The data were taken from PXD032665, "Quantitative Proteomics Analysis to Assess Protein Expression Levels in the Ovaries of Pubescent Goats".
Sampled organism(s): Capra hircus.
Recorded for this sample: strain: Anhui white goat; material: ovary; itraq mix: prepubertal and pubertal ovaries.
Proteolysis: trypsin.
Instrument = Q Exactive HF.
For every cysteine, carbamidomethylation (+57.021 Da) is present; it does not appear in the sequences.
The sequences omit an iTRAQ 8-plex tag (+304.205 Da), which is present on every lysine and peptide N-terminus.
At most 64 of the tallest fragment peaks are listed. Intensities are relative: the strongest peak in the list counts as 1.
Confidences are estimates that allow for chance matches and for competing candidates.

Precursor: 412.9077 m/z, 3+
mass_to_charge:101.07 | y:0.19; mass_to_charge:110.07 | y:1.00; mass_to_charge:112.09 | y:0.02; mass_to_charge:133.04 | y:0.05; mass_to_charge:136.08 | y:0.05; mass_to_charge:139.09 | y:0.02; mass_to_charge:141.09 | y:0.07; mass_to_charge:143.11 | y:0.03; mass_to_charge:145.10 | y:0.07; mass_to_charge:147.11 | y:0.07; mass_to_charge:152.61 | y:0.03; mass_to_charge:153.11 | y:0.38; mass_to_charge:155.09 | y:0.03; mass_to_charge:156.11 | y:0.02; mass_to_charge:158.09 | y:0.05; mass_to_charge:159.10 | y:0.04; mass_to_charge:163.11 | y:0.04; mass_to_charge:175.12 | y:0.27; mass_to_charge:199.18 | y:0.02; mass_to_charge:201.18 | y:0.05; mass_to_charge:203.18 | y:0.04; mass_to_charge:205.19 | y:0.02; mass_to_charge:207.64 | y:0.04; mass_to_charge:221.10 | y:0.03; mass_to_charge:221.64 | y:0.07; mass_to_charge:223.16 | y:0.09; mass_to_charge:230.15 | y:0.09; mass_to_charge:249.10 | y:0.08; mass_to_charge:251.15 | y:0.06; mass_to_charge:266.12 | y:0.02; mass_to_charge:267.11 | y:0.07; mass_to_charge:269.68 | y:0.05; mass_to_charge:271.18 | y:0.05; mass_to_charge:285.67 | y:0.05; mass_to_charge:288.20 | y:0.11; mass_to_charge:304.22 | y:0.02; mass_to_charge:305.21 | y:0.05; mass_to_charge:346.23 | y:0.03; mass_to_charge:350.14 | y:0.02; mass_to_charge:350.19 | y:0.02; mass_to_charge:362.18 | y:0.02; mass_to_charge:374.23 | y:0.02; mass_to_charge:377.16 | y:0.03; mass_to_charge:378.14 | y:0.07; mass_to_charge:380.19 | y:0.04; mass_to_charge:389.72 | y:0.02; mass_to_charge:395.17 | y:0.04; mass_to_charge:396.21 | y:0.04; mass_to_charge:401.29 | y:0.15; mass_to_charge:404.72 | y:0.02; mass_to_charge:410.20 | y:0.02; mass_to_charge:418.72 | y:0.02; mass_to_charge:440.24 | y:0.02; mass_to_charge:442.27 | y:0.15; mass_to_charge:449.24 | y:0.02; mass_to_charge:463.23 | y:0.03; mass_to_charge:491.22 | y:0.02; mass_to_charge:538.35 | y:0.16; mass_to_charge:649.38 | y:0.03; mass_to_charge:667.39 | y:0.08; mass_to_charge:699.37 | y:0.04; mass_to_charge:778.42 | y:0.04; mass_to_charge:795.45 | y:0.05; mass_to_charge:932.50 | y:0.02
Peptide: HQEHILR
Match probability: 0.99
Runners-up: -
Modified residues: only the fixed ones
Formula: C47[13C]7H89N18[15N]O14
Monoisotopic mass: 1235.7042 Da
Explained intensity: 67%
Backbone bonds with an ion: 6 of 6
Measured neutral mass: 1235.701 Da
Order not fixed by the main ion series: none
Fragment annotation: y1 at 175.12; y2 at 288.20; y3 at 401.29; y4 at 538.35; y4^2 at 269.68; y5 at 667.39; y6 at 795.45; b1 at 442.27; b1^2 at 221.64; b2^2 at 285.67; b3 at 699.37; b3^2 at 350.19; b4^2 at 418.72; y1-NH3 at 158.09; y2-NH3 at 271.18; y5-H2O at 649.38; y6-NH3 at 778.42; y6-NH3^2 at 389.72; b4-NH3^2 at 410.20; b5-NH3 at 932.50; int HI-CO at 223.16; int EH-H2O at 249.10; int HI at 251.15; int EH at 267.11; int EHI-H2O at 362.18; int QEH-H2O at 377.16; int EHI at 380.19; int QEH at 395.17; immonium Q at 101.07; immonium H at 110.07; immonium R-NH3 at 112.09; tag ion at 305.21